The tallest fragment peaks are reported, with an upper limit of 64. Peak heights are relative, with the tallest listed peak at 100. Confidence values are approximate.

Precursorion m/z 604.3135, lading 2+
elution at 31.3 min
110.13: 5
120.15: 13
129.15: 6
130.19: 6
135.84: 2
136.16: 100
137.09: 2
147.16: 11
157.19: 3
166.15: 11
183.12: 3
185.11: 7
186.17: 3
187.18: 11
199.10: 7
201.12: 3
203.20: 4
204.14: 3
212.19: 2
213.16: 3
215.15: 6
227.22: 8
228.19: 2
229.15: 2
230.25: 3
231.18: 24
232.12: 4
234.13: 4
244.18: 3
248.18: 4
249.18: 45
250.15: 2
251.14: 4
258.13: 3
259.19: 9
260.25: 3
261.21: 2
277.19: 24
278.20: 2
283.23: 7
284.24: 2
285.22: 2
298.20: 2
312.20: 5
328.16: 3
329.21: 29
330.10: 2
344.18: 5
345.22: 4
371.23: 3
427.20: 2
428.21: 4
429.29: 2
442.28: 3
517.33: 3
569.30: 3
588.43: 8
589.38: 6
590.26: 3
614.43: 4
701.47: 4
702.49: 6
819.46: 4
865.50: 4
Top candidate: DDLYLAEQLK
Estimated probability: 0.99
Elemental formula: C54H86N12O19
Calculated mass: 1206.6132 Da
Error: -0.6 ppm
Cleavages seen: 6 of 9
Source protein: Laminin subunit beta-2 (LOC726736, A0A7M7H5U2)
Species: Apis mellifera
Order not shown by the fragments: E7-L9
Matched peaks:
y1-H2O: 129.15
y1-NH3: 130.19
immonium Y: 136.16
y1: 147.16
a2: 203.20
b2-H2O: 213.16
b2: 231.18
b3: 344.18
y4: 517.33
y5: 588.43
y6: 701.47

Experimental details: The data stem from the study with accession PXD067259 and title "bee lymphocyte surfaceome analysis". organism=Apis mellifera. The sample: material: hemocytes; extract: cell-surface tryptic shaving peptides. Enzyme: trypsin. Mass spectrometer: Orbitrap Exploris 240. Fragmentation method: HCD. Fragments were measured at unit resolution, so match them within 0.5 m/z.